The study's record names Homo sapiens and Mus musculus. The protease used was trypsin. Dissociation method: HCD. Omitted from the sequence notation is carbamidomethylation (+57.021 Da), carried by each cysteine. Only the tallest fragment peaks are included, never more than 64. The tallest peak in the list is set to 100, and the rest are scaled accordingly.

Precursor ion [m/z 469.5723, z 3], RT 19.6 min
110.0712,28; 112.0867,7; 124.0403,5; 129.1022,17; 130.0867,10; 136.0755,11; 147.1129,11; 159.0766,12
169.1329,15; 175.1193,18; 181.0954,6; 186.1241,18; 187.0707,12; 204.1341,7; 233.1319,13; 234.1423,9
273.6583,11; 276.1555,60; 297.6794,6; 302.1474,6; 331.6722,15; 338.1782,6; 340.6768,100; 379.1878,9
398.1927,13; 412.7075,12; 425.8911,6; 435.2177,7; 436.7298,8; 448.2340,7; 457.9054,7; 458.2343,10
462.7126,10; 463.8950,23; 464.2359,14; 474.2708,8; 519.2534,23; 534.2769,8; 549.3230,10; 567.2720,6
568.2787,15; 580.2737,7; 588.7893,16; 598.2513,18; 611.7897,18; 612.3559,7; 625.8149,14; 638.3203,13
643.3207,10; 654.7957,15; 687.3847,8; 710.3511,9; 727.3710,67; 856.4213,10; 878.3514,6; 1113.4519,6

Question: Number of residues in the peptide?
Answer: It contains 11 residues.

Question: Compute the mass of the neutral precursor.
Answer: The calculation (m/z − 1.00728) × 3 returns 1405.695 Da.

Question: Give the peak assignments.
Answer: 175.1193 is y1; 338.1782 is y2; 276.1555 is y4^2; 340.6768 is y5^2; 398.1927 is y6^2; 462.7126 is y7^2; 519.2534 is y8^2; 612.3559 is b5; 727.3710 is b6; 856.4213 is b7; 534.2769 is y4-NH3; 331.6722 is y5-H2O^2; 588.7893 is y9-NH3^2; 638.3203 is y10-NH3^2; 710.3511 is b6-NH3; 186.1241 is a2; 463.8950 is precursor-NH3^3; 159.0766 is int. EG-CO; 187.0707 is int. EG; 112.0867 is Imm-R-NH3; 136.0755 is Imm-Y

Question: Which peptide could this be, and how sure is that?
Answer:
1. NVRLEDEGRYR, probability 90%